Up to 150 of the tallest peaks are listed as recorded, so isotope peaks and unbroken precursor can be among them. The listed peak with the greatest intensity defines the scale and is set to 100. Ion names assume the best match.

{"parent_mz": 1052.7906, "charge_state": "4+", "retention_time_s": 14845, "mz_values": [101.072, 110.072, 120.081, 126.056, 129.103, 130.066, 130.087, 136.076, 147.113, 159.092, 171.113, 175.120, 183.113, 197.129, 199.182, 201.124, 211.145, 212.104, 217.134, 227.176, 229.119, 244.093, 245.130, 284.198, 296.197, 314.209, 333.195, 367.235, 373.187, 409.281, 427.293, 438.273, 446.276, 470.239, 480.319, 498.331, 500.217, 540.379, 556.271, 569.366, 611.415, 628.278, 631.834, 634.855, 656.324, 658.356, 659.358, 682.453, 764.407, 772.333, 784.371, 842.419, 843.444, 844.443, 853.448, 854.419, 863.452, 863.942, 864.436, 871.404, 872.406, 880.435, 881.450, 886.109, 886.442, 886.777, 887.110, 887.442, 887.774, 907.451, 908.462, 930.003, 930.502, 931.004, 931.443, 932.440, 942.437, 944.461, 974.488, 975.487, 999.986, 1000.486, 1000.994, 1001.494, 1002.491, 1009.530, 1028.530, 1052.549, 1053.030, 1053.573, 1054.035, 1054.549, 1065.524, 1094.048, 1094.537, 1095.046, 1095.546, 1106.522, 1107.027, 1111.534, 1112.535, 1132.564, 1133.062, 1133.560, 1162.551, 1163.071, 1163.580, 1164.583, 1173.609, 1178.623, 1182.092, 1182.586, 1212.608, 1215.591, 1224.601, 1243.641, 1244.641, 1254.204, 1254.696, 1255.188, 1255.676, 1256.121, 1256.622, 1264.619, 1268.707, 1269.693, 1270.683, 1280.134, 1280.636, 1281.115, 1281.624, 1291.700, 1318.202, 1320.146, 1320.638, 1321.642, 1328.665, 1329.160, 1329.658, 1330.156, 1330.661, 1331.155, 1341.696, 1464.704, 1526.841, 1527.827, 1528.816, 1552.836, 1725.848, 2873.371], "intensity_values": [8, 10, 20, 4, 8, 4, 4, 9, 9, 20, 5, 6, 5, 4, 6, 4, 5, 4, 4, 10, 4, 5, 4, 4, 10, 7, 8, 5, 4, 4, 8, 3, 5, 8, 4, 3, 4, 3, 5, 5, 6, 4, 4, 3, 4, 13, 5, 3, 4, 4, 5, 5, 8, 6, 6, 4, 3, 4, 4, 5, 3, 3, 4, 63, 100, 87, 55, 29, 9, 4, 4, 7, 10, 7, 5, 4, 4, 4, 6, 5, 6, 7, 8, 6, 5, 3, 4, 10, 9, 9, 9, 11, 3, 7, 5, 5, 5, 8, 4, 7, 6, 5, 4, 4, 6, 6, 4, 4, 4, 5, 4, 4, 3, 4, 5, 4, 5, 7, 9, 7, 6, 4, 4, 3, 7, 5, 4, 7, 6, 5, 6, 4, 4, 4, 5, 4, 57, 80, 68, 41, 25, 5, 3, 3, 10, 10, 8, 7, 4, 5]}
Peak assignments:
y1 +K 147.113
y2 +W 333.195
y3 +L 446.276
y5 +PD 658.356
y7 +GQ 843.444
y8 +M 974.488
y9 +H 1111.534
y9^2+ 556.271
y10 +L 1224.601
y15 1725.848
y15^2+ 863.452
y19^2+ 1094.048
y22^2+ +PFQ 1280.134
y23^2+ +P 1328.665
y23^3+ 886.109
b2 +IL 227.176
b3 +S 314.209
b4 +L 427.293
b5 +L 540.379
b6 +A 611.415
b7 +A 682.453
b15 1552.836
y1-18 129.103
y1-17 130.087
y13-17 1464.704
b3-18 296.197
b4-18 409.281
a2 199.182
int. GL 171.113
int. LS-18 183.113
int. VP 197.129
int. LS 201.124
int. PF-28 217.134
int. DL 229.119
int. DQ 244.093
int. PF 245.130
int. GLL 284.198
int. PFQ 373.187
int. PPFQ 470.239
int. PTWD 500.217
int. PTWDQ 628.278
int. PPFQW 656.324
immonium Q 101.072
immonium H 110.072
immonium F 120.081
immonium W 159.092
y5 isotope 659.358
y7 isotope 844.443
y23^3+ isotope 886.442
y23^3+ 2nd isotope 886.777
y23^3+ 3rd isotope 887.110
y8 isotope 975.487
y9 isotope 1112.535
y22^2+ isotope 1280.636
y23^2+ isotope 1329.160
y23^2+ 2nd isotope 1329.658
y23^2+ 3rd isotope 1330.156
Sequence: ILSLLAASGPTWDQVPPFQWSTSPFSGLLHMGQPDLWK - 90%
Precursor error: +2.2 ppm; Protein match: Putative phospholipase B-like 2 (PLBD2, Q8NHP8); Residues: 543-580; Protein's organism: Homo sapiens; Observed mass: 4207.133 Da; Order taken from the database: S8-V15, P17-Q19, W20-S23, P24-L28, G32-Q33, P34-D35

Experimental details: The sample was sourced from Homo sapiens. Sample conditions: material: cells; extract: HLA class I bound peptides (immunoprecipitation); fraction: SCX fraction 3. The data were collected using HCD fragmentation.